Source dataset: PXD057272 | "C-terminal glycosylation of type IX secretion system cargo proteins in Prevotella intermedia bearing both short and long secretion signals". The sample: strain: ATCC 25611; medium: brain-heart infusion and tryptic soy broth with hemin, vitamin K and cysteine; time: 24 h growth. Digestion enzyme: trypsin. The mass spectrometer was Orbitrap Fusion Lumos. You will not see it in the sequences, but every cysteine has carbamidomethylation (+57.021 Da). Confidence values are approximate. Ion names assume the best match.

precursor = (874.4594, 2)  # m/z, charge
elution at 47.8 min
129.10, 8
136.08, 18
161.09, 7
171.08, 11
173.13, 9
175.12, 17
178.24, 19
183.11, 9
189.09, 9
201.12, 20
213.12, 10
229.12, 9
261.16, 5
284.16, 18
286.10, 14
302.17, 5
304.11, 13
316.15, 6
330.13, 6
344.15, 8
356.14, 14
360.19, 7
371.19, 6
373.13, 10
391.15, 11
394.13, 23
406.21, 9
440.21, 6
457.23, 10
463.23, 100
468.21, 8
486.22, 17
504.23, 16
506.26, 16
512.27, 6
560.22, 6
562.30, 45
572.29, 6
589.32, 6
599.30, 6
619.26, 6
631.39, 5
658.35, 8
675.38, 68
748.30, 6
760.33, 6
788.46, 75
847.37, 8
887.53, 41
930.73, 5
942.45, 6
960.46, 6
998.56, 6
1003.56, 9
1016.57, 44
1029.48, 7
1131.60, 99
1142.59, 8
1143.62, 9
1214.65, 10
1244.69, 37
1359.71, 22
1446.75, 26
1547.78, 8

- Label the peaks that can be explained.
  internal ST-CO 161.09, internal ST-H2O 171.08, a2 173.13, y1 175.12, b2-H2O 183.11, internal ST 189.09, b2 201.12, internal DI 229.12, b3-H2O 284.16, internal TSD-H2O 286.10, b3 302.17, internal TSD 304.11, internal SDI 316.15, internal DID 344.15, b4-H2O 371.19, internal STSD 391.15, y4 406.21, internal IDEV 457.23, y5 463.23, b5-H2O 486.22, b5 504.23, y6 562.30, b6-H2O 599.30, y7-NH3 658.35, y7 675.38, y8 788.46, y9 887.53, b9-H2O 942.45, b9 960.46, y10-H2O 998.56, y10 1016.57, y11 1131.60, y12 1244.69, y13 1359.71, y14 1446.75, y15 1547.78

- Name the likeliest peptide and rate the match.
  {"LSTSDIDEVILVGGSSR": "99%"}

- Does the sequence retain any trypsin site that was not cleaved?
  No, none.

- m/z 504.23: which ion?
  m/z 504.23 = b5; the first 5 residues (LSTSD), charge 1+.

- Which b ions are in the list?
  b2, b3, b5 and b9.

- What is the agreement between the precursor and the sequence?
  +2.5 ppm, based on a calculated m/z of 874.4573.